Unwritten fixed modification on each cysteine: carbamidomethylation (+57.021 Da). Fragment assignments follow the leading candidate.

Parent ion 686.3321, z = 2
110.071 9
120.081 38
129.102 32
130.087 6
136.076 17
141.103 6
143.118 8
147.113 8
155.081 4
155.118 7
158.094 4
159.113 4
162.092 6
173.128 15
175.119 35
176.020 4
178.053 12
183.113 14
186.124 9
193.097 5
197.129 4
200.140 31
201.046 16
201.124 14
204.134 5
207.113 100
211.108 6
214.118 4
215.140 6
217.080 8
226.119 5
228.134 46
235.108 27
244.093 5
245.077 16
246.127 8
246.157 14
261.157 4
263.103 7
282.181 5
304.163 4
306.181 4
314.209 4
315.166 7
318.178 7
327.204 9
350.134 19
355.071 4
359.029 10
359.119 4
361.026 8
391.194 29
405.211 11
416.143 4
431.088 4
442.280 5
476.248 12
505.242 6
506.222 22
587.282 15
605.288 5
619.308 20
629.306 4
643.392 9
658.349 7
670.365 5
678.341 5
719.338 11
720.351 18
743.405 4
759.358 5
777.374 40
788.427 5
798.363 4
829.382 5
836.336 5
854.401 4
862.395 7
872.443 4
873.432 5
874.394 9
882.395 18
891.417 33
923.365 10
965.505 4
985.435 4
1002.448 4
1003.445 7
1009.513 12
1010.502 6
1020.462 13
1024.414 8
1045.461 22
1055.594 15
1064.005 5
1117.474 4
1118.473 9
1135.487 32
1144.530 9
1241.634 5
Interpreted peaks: none made
Proposed sequence: none found
Measured neutral mass: 1370.650 Da

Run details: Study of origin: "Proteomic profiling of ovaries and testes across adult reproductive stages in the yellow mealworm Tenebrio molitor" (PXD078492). Sample organism: Tenebrio molitor. The study profiles the proteomes of adult yellow mealworm gonads to follow reproductive ageing. Ovaries and testes were taken from one eclosion cohort at 1, 20 and 50 days after eclosion: newly emerged adults, peak oviposition and post-peak. The sample: material: ovary; time: 1 days post-eclosion. Proteolysis: trypsin. Run on Q Exactive HF, fragmented with HCD.